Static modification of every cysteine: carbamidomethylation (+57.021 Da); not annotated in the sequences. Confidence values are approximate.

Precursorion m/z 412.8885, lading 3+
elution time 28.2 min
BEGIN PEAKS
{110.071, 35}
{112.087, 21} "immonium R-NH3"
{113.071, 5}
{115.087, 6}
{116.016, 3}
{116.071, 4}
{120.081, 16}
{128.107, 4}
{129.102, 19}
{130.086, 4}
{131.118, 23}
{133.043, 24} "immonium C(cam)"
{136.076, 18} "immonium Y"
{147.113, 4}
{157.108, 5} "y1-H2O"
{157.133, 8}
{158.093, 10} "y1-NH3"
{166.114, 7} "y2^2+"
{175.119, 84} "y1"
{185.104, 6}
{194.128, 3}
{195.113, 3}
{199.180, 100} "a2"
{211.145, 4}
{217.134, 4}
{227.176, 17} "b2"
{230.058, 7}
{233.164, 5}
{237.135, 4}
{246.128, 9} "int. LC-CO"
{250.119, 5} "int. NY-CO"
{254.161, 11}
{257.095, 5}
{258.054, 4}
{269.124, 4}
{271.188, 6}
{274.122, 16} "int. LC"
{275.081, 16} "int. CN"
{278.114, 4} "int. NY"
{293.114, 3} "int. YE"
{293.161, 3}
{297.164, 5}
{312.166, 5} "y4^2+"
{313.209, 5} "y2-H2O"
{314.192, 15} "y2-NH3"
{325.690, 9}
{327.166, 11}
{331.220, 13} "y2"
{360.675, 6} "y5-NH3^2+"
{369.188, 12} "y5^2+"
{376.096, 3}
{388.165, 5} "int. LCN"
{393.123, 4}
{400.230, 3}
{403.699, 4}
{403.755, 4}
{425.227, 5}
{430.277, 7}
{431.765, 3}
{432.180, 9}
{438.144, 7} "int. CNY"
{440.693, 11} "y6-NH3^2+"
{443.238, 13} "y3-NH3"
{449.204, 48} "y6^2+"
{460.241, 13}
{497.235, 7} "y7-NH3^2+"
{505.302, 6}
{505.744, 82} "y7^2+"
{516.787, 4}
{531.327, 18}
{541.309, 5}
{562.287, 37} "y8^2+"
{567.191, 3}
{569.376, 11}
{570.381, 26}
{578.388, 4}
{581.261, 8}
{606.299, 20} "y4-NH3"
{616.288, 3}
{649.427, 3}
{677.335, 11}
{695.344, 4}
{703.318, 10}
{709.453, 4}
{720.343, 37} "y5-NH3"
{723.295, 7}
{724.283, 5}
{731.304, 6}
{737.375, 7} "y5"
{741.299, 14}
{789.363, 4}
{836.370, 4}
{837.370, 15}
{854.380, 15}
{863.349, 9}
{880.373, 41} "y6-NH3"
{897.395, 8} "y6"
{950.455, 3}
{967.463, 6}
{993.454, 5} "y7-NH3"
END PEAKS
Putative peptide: LLLCNYERR [firm]
Mods: only the fixed ones | Chemical formula: C53H89N17O15S | Theoretical neutral mass: 1235.6445 Da | Matched intensity: 60% | Backbone bonds with an ion: 7 of 8 | Precursor neutral mass: 1235.644 Da | Residues the ladder does not order: Y6-E7

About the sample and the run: The sample: run type: standard. Ions fragmented via HCD. Source: synthetic peptides.